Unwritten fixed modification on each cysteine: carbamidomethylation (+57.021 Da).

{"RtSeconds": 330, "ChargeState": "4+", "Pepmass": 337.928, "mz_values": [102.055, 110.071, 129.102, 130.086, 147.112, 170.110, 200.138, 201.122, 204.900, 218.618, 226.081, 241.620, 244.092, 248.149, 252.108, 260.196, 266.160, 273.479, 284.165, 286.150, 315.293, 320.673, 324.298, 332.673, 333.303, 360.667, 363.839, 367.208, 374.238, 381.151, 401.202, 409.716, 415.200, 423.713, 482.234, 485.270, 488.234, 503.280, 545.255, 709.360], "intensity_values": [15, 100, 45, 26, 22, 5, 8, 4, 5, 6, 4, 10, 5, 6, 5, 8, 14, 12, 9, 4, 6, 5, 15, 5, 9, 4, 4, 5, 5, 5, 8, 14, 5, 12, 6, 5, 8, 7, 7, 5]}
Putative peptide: HKTDLNHENLK
Estimated confidence: 0.99
Modified residues: none; Explained intensity: 75%; Cleavages seen: 8 of 10; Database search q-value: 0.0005; Protein: Creatine kinase M-type (Ckm, P07310); Organism: Mus musculus; Observed mass: 1347.683 Da; Stretches of unproven order: H1-K2, L5-N6
Annotated peaks: 147.112 [y1] | 260.196 [y2] | 374.238 [y3] | 503.280 [y4] | 320.673 [y5 2+] | 266.160 [b2] | 367.208 [b3] | 482.234 [b4] | 241.620 [b4 2+] | 709.360 [b6] | 423.713 [b7 2+] | 488.234 [b8 2+] | 545.255 [b9 2+] | 363.839 [b9 3+] | 129.102 [y1-H2O] | 130.086 [y1-NH3] | 485.270 [y4-H2O] | 248.149 [b2-H2O] | 415.200 [b7-NH3 2+] | 226.081 [internal EN-H2O] | 244.092 [internal EN] | 252.108 [internal NH] | 381.151 [internal NHE] | 102.055 [imm. E] | 110.071 [imm. H]

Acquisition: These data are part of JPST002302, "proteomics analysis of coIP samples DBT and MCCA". Source organism: Mus musculus. The digesting enzyme was trypsin. How were the spectra acquired? On Q Exactive, using HCD.